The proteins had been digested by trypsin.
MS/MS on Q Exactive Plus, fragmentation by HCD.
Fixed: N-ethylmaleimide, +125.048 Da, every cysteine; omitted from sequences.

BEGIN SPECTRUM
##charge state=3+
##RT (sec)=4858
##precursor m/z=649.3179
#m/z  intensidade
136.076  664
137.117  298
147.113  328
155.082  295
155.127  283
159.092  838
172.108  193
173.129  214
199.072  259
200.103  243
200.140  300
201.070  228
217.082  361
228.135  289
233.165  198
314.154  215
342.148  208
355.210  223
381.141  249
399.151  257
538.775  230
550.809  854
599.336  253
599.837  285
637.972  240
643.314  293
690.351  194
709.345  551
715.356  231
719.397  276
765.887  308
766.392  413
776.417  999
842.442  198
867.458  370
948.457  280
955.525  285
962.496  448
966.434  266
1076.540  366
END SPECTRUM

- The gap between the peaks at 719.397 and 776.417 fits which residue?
  The gap equals 57.020 and corresponds to glycine (G), which has a residue mass of 57.021.

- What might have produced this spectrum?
  QASEICINWGGGLHHAK - 99%

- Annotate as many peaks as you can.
  y1: 147.113
y3: 355.210
y7: 719.397
y8: 776.417
y9: 962.496
y10: 1076.540
y10^2+: 538.775
y12^2+: 709.345
y13^2+: 765.887
b2: 200.103
y2-H2O: 200.140
b4-NH3: 399.151
b8-H2O: 966.434
a2: 172.108
precursor-H2O^3+: 643.314
SE-H2O internal: 199.072
SE internal: 217.082
IN internal: 228.135
IC-CO internal: 314.154
IC internal: 342.148
Imm-W: 159.092
y13^2+ 13C: 766.392